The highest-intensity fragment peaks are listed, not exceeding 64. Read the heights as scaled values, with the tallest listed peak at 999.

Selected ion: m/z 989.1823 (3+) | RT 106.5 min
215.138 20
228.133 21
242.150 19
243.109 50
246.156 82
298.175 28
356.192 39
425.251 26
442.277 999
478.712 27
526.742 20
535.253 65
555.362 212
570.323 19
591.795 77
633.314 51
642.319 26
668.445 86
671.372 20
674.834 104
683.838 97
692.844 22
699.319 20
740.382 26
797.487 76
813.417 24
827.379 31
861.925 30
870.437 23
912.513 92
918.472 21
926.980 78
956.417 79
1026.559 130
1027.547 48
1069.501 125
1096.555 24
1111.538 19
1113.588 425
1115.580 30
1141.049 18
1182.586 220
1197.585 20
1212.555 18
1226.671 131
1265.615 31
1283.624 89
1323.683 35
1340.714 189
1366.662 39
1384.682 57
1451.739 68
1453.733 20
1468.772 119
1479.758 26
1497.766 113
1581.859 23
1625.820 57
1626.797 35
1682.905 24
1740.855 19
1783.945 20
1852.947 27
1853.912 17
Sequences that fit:
* AGNDANRQELLTTLQNLSNDELLPVAR (firm, 99%)
PTMs: none; Calculated monoisotopic mass: 2964.5265 Da; Mass error: -0.5 ppm; Explained intensity: 92%; Bonds covered: 19 of 26; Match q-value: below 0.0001; Protein match: Phosphoenolpyruvate carboxylase (ppc, Q8X743); Location: 47-73; Protein's organism: Escherichia coli; Order not shown by the fragments: A1-N3, D4-R7, P24-V25, A26-R27
Assigned peaks: y4+ = 442.277; y10+ = 1113.588; b11+ = 1182.586; y5+ = 555.362; y12+ = 1340.714; y11+ = 1226.671; y9+ = 1026.559; b10+ = 1069.501; y13+ = 1468.772; b14+ = 1497.766; b13-H2O++ = 683.838; y8+ = 912.513; b12+ = 1283.624; y6+ = 668.445; y2+ = 246.156; b9+ = 956.417; b17++ = 926.980; b11++ = 591.795; y7+ = 797.487; y13-NH3+ = 1451.739; b10++ = 535.253; b13+ = 1384.682; b15+ = 1625.820; b12-H2O++ = 633.314; b3+ = 243.109; int LQN = 356.192; b13-H2O+ = 1366.662; y12-NH3+ = 1323.683; b8+ = 827.379; b12-H2O+ = 1265.615; b16-NH3++ = 861.925; b17+ = 1852.947; b9++ = 478.712; y4-NH3+ = 425.251; b12++ = 642.319; b14-H2O++ = 740.382; b14-H2O+ = 1479.758; y15+ = 1682.905; b15++ = 813.417; y10-NH3+ = 1096.555; b16++ = 870.437; y14+ = 1581.859; b13++ = 692.844; b17-NH3++ = 918.472; int NL = 228.133; b7+ = 699.319; int LT = 215.138; b10-NH3++ = 526.742; b22-NH3++ = 1197.585; y16+ = 1783.945; int LQ = 242.150

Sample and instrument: The sample was sourced from Escherichia coli. Sample conditions: strain: K-12; material: cell pellet; medium: M9 minimal medium with glucose. Digestion enzyme: trypsin. The peptide ions were fragmented by HCD; the mass spectrometer was Q Exactive Plus.